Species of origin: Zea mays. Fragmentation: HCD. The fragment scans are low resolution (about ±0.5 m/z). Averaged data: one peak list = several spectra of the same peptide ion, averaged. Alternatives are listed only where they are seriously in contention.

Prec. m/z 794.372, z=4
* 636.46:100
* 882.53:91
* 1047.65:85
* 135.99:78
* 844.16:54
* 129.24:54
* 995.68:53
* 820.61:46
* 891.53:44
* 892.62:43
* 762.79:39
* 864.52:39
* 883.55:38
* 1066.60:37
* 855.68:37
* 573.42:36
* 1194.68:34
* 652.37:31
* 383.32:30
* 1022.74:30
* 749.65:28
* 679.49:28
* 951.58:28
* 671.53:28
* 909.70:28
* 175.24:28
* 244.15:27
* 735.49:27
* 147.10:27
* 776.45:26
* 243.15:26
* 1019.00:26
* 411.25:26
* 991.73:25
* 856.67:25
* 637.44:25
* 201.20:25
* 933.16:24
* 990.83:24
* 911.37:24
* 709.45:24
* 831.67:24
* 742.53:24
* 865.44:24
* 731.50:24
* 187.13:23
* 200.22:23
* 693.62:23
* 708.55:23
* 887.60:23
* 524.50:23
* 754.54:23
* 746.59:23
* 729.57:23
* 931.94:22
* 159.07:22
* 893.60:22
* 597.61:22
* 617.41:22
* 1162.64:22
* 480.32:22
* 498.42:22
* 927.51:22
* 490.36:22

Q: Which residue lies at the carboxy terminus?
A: Lysine, K.

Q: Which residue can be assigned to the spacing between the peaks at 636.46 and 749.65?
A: The two peaks differ by 113.19; this matches leucine or isoleucine (L/I), residue mass 113.08.

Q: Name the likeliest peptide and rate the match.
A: NDLHTATELAQYMVSNC(+57.02)GM(+15.99)SDAIGPVHVK [90%]; else NDLHTATELAQYM(+15.99)VSNC(+57.02)GMSDAIGPVHVK [10%]

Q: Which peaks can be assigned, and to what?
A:
- 636.46: y6
- 882.53: b8
- 135.99: imm(Y)
- 844.16: y16(2+)
- 129.24: y1-H2O
- 995.68: b9
- 820.61: y8
- 864.52: b8-H2O
- 883.55: b8 13C
- 1066.60: b10
- 1194.68: b11
- 652.37: b6
- 383.32: y3
- 1022.74: y10
- 749.65: y7
- 679.49: b12(2+)
- 909.70: y17(2+)
- 735.49: b7-H2O
- 147.10: y1
- 637.44: y6 13C
- 480.32: b4
- 498.42: b9(2+)

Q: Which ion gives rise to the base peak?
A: m/z 636.46 is due to y6, that is, the last 6 residues (GPVHVK), charge 1+.

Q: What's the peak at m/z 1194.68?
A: m/z 1194.68 is b11: the first 11 residues (NDLHTATELAQ), charge 1+.

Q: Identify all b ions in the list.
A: b4, b6, b8, b9, b10, b11 and b12.